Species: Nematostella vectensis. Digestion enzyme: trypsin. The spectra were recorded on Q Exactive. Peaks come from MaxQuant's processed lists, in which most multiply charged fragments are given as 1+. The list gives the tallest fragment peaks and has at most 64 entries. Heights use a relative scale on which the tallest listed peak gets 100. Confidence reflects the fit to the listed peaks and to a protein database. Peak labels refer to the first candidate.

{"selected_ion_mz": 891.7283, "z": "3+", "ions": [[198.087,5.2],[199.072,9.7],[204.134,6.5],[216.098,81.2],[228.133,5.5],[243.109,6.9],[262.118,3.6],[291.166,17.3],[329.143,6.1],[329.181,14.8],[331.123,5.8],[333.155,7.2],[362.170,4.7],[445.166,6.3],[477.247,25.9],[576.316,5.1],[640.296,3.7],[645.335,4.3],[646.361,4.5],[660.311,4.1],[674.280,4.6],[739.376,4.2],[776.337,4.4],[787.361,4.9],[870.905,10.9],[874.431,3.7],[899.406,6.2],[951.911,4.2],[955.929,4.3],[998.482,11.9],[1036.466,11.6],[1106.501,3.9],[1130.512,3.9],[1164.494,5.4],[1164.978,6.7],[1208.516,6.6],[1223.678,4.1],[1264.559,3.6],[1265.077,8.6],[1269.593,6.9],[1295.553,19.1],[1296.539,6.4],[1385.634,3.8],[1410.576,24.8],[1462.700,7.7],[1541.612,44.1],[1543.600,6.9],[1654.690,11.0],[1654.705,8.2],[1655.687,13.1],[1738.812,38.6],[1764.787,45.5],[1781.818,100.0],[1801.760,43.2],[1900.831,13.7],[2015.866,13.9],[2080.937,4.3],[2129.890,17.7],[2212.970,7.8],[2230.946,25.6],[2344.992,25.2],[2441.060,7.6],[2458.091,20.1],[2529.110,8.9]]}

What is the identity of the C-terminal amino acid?
Lysine (K)

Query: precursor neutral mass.
Using (m/z − 1.00728) × 3, the mass is 2672.163 Da.

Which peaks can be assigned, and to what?
b2-H2O 198.087, b2-NH3 199.072, y2 204.134, b2 216.098, internal LN 228.133, y3 291.166, internal NDV 329.143, b3 329.181, internal TND 331.123, internal DVF 362.170, internal NTND 445.166, y4 477.247, y5 576.316, b6-H2O 640.296, y6 739.376, y7 899.406, y8 1036.466, y20-NH3 2+ 1164.494, y10 1208.516, y11 1295.553, y12 1410.576, y13 1541.612, y14 1654.705, y15 1801.760, y16 1900.831, y17 2015.866, y18 2129.890, y19 2230.946, y20 2344.992, y21-NH3 2441.060, y21 2458.091

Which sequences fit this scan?
SQLNTNDVFIMDSGDHC[Carbamidomethyl]YVWSGK, high, 99%

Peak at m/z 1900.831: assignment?
The ion y16 gives the peak at m/z 1900.831; it corresponds to the last 16 residues (VFIMDSGDHCYVWSGK), charge 1+.

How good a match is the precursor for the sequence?
Error -0.2 ppm vs. calculated m/z 891.7285.